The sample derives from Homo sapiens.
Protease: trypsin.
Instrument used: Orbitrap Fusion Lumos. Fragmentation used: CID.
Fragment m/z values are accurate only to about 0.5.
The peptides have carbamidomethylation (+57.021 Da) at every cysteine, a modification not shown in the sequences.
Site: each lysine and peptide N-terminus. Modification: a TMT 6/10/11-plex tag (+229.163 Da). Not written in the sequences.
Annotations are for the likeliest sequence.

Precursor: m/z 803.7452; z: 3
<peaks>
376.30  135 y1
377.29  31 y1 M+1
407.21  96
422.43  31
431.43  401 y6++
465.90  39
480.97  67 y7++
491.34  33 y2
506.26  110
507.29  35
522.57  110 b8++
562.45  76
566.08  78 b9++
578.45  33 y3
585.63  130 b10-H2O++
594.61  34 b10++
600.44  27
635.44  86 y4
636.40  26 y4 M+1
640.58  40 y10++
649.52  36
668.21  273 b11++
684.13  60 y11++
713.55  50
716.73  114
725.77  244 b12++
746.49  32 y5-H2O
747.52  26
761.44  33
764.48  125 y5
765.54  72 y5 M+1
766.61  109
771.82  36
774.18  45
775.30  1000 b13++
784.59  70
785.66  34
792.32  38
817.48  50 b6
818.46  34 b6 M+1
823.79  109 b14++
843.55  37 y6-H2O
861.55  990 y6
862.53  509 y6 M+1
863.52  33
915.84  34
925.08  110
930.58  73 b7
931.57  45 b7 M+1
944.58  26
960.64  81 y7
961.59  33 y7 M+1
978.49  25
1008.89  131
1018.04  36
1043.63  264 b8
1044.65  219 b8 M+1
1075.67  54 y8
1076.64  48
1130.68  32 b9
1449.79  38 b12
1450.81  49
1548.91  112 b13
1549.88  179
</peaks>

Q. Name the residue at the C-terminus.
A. Lysine (K).

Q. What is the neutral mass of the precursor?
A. Evaluating 3 × (m/z − 1.00728) gives 2408.214 Da.

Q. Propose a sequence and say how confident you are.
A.
  AAEDSNLISGFDVPEGSDK (99%)

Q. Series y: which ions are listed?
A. y1, y2, y3, y4, y5, y6, y7, y8, y10 and y11.

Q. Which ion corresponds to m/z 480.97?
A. It is y7++ at m/z 480.97: the last 7 residues (VPEGSDK), charge 2+.

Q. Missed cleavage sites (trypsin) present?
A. There are none.

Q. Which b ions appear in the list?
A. b6, b7, b8, b9, b10, b11, b12, b13 and b14.